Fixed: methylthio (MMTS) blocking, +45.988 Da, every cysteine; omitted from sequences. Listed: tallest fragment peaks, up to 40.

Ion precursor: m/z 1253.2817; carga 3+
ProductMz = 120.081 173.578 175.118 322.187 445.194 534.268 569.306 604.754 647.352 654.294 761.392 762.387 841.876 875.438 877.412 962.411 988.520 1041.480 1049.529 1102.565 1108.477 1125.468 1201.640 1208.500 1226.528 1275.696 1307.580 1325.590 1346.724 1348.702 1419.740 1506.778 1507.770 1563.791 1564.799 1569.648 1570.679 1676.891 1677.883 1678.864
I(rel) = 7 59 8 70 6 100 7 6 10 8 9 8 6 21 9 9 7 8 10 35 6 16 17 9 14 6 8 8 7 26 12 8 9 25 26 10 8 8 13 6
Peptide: AGPSMQQDFYTVEDLASQLLGSAFVNLNNIPDFR (0.99)
Elemental formula: C167H253N43O54S | Monoisotopic mass: 3756.8094 Da | Explained intensity: 76% | From protein: Exportin-5 (Xpo5, Q924C1) | Taxon: Mus musculus | Observed mass: 3756.823 Da
Explained peaks: 120.08 is imm F, 175.12 is y1, 322.19 is y2, 445.19 is internal TVED, 534.27 is y4, 647.35 is y5, 761.39 is y6, 875.44 is y7, 962.41 is b9, 988.52 is y8, 1102.57 is y9, 1125.47 is b10, 1201.64 is y10, 1208.50 is b11-18, 1226.53 is b11, 1307.58 is b12-18, 1325.59 is b12, 1348.70 is y11, 1419.74 is y12, 1506.78 is y13, 1507.77 is y13 13C, 1563.79 is y14, 1564.80 is y14 13C, 1569.65 is b14, 1676.89 is y15, 1677.88 is y15 13C

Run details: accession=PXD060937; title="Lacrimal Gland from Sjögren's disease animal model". Species of origin: Mus musculus. Conditions of this sample: material: lacrimal gland; strain: NOR/LtJ (NOD-derived); health: Sjögren's disease model (dry eye); time: 38 weeks of age; extract: urea lysate, S-Trap tryptic digest. Proteins were cut into peptides with trypsin. The mass spectrometer used was Orbitrap Fusion ETD, with HCD as the fragmentation method.